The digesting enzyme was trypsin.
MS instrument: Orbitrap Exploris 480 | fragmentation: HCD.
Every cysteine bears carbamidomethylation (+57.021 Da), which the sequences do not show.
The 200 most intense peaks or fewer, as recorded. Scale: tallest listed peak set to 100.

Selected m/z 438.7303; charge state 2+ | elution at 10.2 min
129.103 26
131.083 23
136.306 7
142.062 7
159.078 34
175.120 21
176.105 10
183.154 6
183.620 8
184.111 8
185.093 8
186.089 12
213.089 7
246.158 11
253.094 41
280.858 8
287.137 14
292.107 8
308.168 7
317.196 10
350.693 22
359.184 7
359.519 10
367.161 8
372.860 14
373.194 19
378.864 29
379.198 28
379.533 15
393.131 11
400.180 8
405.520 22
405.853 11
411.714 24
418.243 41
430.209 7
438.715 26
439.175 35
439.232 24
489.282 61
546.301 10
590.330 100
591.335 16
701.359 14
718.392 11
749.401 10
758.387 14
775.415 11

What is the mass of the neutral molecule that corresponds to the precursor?
It comes to 875.446 Da, via (m/z − 1.00728) × 2.

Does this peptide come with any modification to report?
Negative.

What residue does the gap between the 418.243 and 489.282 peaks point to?
The two peaks differ by 71.039; this matches alanine (A), residue mass 71.037.

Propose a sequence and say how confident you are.
TGQTATAAR
Estimated confidence: high
Other possibilities: none found

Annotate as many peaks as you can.
590.330 = y6 | 489.282 = y5 | 418.243 = y4 | 159.078 = b2 | 131.083 = a2 | 350.693 = y7-H2O^2+ | 175.120 = y1 | 591.335 = y6 isotope | 287.137 = b3 | 701.359 = y7-NH3 | 758.387 = y8-NH3 | 186.089 = int(GQ) | 775.415 = y8 | 718.392 = y7 | 246.158 = y2 | 317.196 = y3

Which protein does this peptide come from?
Uncharacterized protein LOC113498483 isoform X1 (LOC113498483, A0A7E5W108), residues 259 to 267.